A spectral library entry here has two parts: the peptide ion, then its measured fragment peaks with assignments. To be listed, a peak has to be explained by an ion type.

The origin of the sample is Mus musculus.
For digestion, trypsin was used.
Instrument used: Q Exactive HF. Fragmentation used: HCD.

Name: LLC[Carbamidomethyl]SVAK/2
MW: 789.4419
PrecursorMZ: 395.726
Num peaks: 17
129.1021 74 y1-H2O
130.0862 34 y1-NH3
133.0428 13 C(cam) immonium
147.1123 53 y1
199.1799 100 a2
201.1227 35 y2-NH3
218.1501 38 y2
227.1749 15 b2
317.2171 14 y3
329.1264 37 int C[Carbamidomethyl]SV-H2O
343.1409 11 int LC[Carbamidomethyl]S-H2O
347.1369 26 int C[Carbamidomethyl]SV
361.1528 12 int LC[Carbamidomethyl]S
404.2498 21 y4
418.1717 11 int C[Carbamidomethyl]SVA
564.2793 59 y5
677.3632 34 y6
Certainty: secure

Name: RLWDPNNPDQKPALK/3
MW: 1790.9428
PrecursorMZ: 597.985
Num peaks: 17
129.1019 77 y1-H2O
130.0858 37 y1-NH3
147.1123 53 y1
260.1965 15 y2
270.1927 4 b2
282.1801 7 int PAL
341.1452 7 int PDQ
428.2863 40 y4
448.7615 17 y8++
456.2710 4 b3
554.2863 14 y10-NH3++
556.3807 5 y5
571.2962 100 b4
637.3280 4 int PDQKPA
668.3496 12 b5
684.4348 5 y6
782.3932 26 b6
Certainty: secure

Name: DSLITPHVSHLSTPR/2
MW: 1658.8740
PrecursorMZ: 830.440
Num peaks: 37
175.1179 6 y1
203.0651 10 b2
207.1225 7 int PH-CO
215.1378 14 int IT
227.1742 2 int LI
235.1184 24 int PH
237.1329 2 int HV
255.1455 5 y2-NH3
272.1706 9 y2
288.1546 5 a3
298.1388 47 b3-H2O
316.1495 42 b3
328.2198 3 int LIT
334.1855 3 int PHV
336.1632 2 int TPH
373.2173 2 y3
401.2366 2 a4
429.2318 12 b4
460.2516 9 y4
512.2720 3 b5-H2O
517.2798 23 y9++
530.2799 10 b5
565.8035 38 y10++
573.3339 9 y5
607.3260 4 y11-H2O++
616.3344 10 y11++
671.3628 2 int PHVSHL
710.3942 9 y6
764.3931 5 b7
797.4225 40 y7
821.4313 6 precursor-H2O++
896.4948 21 y8
1033.5552 16 y9
1113.5775 2 y10-NH3
1130.6007 100 y10
1231.6458 36 y11
1344.7332 9 y12
Certainty: secure

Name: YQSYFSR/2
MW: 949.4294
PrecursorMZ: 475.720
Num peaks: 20
120.0806 22 F immonium
136.0753 100 Y immonium
158.0927 6 y1-NH3
175.1186 18 y1
223.1073 4 int SY-CO
235.1070 2 int FS
245.1239 6 y2-NH3
251.1025 5 int SY
262.1501 5 y2
275.1015 4 b2-NH3
292.1288 4 b2
385.1828 3 y6-H2O++
392.1900 5 y3-NH3
409.2177 7 y3
572.2792 7 y4
641.3068 3 y5-H2O
659.3124 40 y5
769.3589 2 y6-H2O
770.3442 14 y6-NH3
787.3693 7 y6
Certainty: secure